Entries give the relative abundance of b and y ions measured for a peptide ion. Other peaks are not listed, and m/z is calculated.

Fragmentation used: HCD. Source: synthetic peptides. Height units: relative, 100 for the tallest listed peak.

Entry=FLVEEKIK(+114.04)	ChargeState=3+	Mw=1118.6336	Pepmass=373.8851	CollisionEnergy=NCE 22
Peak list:
pico 261.16 intens. 100 [y1]
pico 360.23 intens. 7 [b3]
pico 374.24 intens. 85 [y2]
pico 380.71 intens. 5 [y5(2+)]
pico 430.25 intens. 60 [y6(2+)]
pico 486.79 intens. 7 [y7(2+)]
pico 489.27 intens. 4 [b4]
pico 502.33 intens. 10 [y3]
pico 618.31 intens. 2 [b5]
pico 631.38 intens. 69 [y4]
pico 760.42 intens. 72 [y5]
pico 859.49 intens. 8 [y6]
//

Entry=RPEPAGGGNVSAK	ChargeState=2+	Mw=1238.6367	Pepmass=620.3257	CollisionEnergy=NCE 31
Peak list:
pico 147.11 intens. 56 [y1]
pico 218.15 intens. 44 [y2]
pico 254.16 intens. 22 [b2]
pico 305.18 intens. 67 [y3]
pico 383.20 intens. 33 [b3]
pico 418.70 intens. 33 [b9(2+)]
pico 468.24 intens. 33 [b10(2+)]
pico 511.75 intens. 22 [b11(2+)]
pico 722.36 intens. 11 [b8]
pico 836.40 intens. 100 [b9]
pico 857.45 intens. 33 [y10]
pico 935.47 intens. 44 [b10]
pico 1022.50 intens. 56 [b11]
pico 1083.54 intens. 22 [y12]
pico 1093.54 intens. 56 [b12]
//

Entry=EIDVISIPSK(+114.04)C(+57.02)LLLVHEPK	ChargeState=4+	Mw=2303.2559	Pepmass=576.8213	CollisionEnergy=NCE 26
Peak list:
pico 147.11 intens. 2 [y1]
pico 187.11 intens. 11 [y3(2+)]
pico 243.13 intens. 4 [b2]
pico 244.17 intens. 7 [y2]
pico 358.16 intens. 1 [b3]
pico 361.71 intens. 2 [y6(2+)]
pico 457.23 intens. 2 [b4]
pico 512.29 intens. 48 [y12(3+)]
pico 549.98 intens. 9 [y13(3+)]
pico 570.31 intens. 2 [b5]
pico 578.99 intens. 7 [y14(3+)]
pico 609.34 intens. 5 [y5]
pico 616.69 intens. 34 [y15(3+)]
pico 649.71 intens. 2 [y16(3+)]
pico 657.35 intens. 2 [b6]
pico 688.05 intens. 12 [y17(3+)]
pico 719.40 intens. 4 [y11(2+)]
pico 722.42 intens. 5 [y6]
pico 767.92 intens. 100 [y12(2+)]
pico 824.47 intens. 8 [y13(2+)]
pico 835.50 intens. 2 [y7]
pico 867.98 intens. 22 [y14(2+)]
pico 924.52 intens. 8 [y15(2+)]
//

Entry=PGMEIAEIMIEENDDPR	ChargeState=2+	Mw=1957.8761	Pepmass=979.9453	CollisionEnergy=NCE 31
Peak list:
pico 155.08 intens. 7 [b2]
pico 175.12 intens. 7 [y1]
pico 272.17 intens. 100 [y2]
pico 286.12 intens. 7 [b3]
pico 415.16 intens. 32 [b4]
pico 528.25 intens. 14 [b5]
pico 599.29 intens. 8 [b6]
pico 616.28 intens. 4 [y10(2+)]
pico 728.33 intens. 14 [b7]
pico 745.31 intens. 4 [y6]
pico 841.41 intens. 10 [b8]
pico 874.35 intens. 9 [y7]
pico 972.45 intens. 8 [b9]
pico 987.44 intens. 10 [y8]
pico 1085.54 intens. 4 [b10]
pico 1118.48 intens. 18 [y9]
pico 1231.56 intens. 9 [y10]
pico 1360.60 intens. 9 [y11]
pico 1431.64 intens. 11 [y12]
pico 1544.73 intens. 2 [y13]
//

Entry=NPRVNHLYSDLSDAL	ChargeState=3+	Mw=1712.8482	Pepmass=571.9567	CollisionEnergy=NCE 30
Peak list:
pico 132.10 intens. 55 [y1]
pico 203.14 intens. 23 [y2]
pico 212.10 intens. 2 [b2]
pico 359.69 intens. 14 [b6(2+)]
pico 416.23 intens. 22 [b7(2+)]
pico 467.27 intens. 3 [b4]
pico 497.76 intens. 15 [b8(2+)]
pico 541.28 intens. 10 [b9(2+)]
pico 581.32 intens. 6 [b5]
pico 598.79 intens. 100 [b10(2+)]
pico 655.34 intens. 28 [b11(2+)]
pico 698.85 intens. 16 [b12(2+)]
pico 718.37 intens. 14 [b6]
pico 756.37 intens. 97 [b13(2+)]
pico 791.88 intens. 19 [b14(2+)]
pico 831.46 intens. 20 [b7]
pico 994.52 intens. 9 [b8]
//

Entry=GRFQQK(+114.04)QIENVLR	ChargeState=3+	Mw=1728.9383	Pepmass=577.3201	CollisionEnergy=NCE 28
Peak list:
pico 175.12 intens. 14 [y1]
pico 214.13 intens. 5 [b2]
pico 288.20 intens. 9 [y2]
pico 361.20 intens. 4 [b3]
pico 372.22 intens. 3 [y6(2+)]
pico 387.27 intens. 6 [y3]
pico 430.23 intens. 32 [b6(2+)]
pico 489.26 intens. 31 [b4]
pico 494.26 intens. 31 [b7(2+)]
pico 501.31 intens. 38 [y4]
pico 550.80 intens. 14 [b8(2+)]
pico 557.32 intens. 14 [y8(2+)]
pico 615.32 intens. 5 [b9(2+)]
pico 617.32 intens. 52 [b5]
pico 630.36 intens. 100 [y5]
pico 743.44 intens. 91 [y6]
pico 859.45 intens. 11 [b6]
pico 871.50 intens. 51 [y7]
pico 987.51 intens. 13 [b7]
pico 1113.64 intens. 6 [y8]
//

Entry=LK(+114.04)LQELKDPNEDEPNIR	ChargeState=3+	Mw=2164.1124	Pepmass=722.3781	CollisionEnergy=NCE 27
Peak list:
pico 175.12 intens. 4 [y1]
pico 250.15 intens. 1 [y4(2+)]
pico 288.20 intens. 1 [y2]
pico 356.23 intens. 28 [b2]
pico 372.19 intens. 1 [y6(2+)]
pico 402.25 intens. 2 [y3]
pico 469.31 intens. 14 [b3]
pico 499.30 intens. 29 [y4]
pico 541.81 intens. 17 [b8(2+)]
pico 542.26 intens. 33 [y9(2+)]
pico 590.34 intens. 2 [b9(2+)]
pico 597.37 intens. 4 [b4]
pico 599.77 intens. 6 [y10(2+)]
pico 628.34 intens. 24 [y5]
pico 647.36 intens. 3 [b10(2+)]
pico 663.82 intens. 19 [y11(2+)]
pico 711.88 intens. 6 [b11(2+)]
pico 720.36 intens. 21 [y12(2+)]
pico 726.41 intens. 9 [b5]
pico 743.37 intens. 20 [y6]
pico 769.40 intens. 4 [b12(2+)]
pico 784.88 intens. 15 [y13(2+)]
pico 833.92 intens. 4 [b13(2+)]
pico 839.50 intens. 9 [b6]
pico 848.91 intens. 26 [y14(2+)]
pico 872.41 intens. 13 [y7]
pico 905.45 intens. 100 [y15(2+)]
pico 967.59 intens. 3 [b7]
pico 986.45 intens. 9 [y8]
pico 1026.52 intens. 9 [y16(2+)]
pico 1082.62 intens. 17 [b8]
pico 1083.51 intens. 47 [y9]
pico 1198.53 intens. 20 [y10]
pico 1326.63 intens. 4 [y11]
//

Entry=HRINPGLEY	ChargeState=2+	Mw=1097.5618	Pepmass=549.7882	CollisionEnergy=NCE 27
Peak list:
pico 182.08 intens. 22 [y1]
pico 261.15 intens. 1 [b4(2+)]
pico 294.17 intens. 8 [b2]
pico 309.68 intens. 3 [b5(2+)]
pico 311.12 intens. 8 [y2]
pico 338.19 intens. 72 [b6(2+)]
pico 394.73 intens. 52 [b7(2+)]
pico 407.25 intens. 3 [b3]
pico 424.21 intens. 2 [y3]
pico 459.25 intens. 100 [b8(2+)]
pico 521.29 intens. 37 [b4]
pico 578.28 intens. 19 [y5]
pico 618.35 intens. 2 [b5]
pico 675.37 intens. 32 [b6]
pico 788.45 intens. 45 [b7]
pico 917.50 intens. 19 [b8]
pico 961.51 intens. 2 [y8]
//

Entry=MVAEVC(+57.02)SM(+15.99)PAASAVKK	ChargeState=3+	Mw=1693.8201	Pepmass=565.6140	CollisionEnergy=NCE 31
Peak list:
pico 147.11 intens. 7 [y1]
pico 231.12 intens. 41 [b2]
pico 275.21 intens. 13 [y2]
pico 302.15 intens. 9 [b3]
pico 374.28 intens. 4 [y3]
pico 386.24 intens. 18 [y8(2+)]
pico 431.20 intens. 11 [b4]
pico 445.31 intens. 5 [y4]
pico 459.76 intens. 3 [y9(2+)]
pico 503.27 intens. 2 [y10(2+)]
pico 530.26 intens. 7 [b5]
pico 532.35 intens. 10 [y5]
pico 583.29 intens. 25 [y11(2+)]
pico 603.38 intens. 18 [y6]
pico 632.82 intens. 25 [y12(2+)]
pico 690.29 intens. 2 [b6]
pico 697.34 intens. 8 [y13(2+)]
pico 732.86 intens. 52 [y14(2+)]
pico 771.47 intens. 100 [y8]
pico 777.33 intens. 5 [b7]
pico 782.40 intens. 13 [y15(2+)]
pico 918.51 intens. 8 [y9]
pico 924.36 intens. 4 [b8]
pico 1005.54 intens. 19 [y10]
pico 1165.57 intens. 13 [y11]
pico 1264.64 intens. 4 [y12]
//

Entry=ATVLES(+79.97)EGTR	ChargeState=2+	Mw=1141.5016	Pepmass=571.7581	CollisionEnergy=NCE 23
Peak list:
pico 173.09 intens. 24 [b2]
pico 175.12 intens. 8 [y1]
pico 272.16 intens. 18 [b3]
pico 276.17 intens. 5 [y2]
pico 333.19 intens. 11 [y3]
pico 385.24 intens. 22 [b4]
pico 436.18 intens. 15 [y7(2+)]
pico 462.23 intens. 6 [y4]
pico 485.72 intens. 82 [y8(2+)]
pico 514.29 intens. 12 [b5]
pico 536.24 intens. 13 [y9(2+)]
pico 629.23 intens. 34 [y5]
pico 758.27 intens. 61 [y6]
pico 871.36 intens. 100 [y7]
pico 970.42 intens. 36 [y8]
//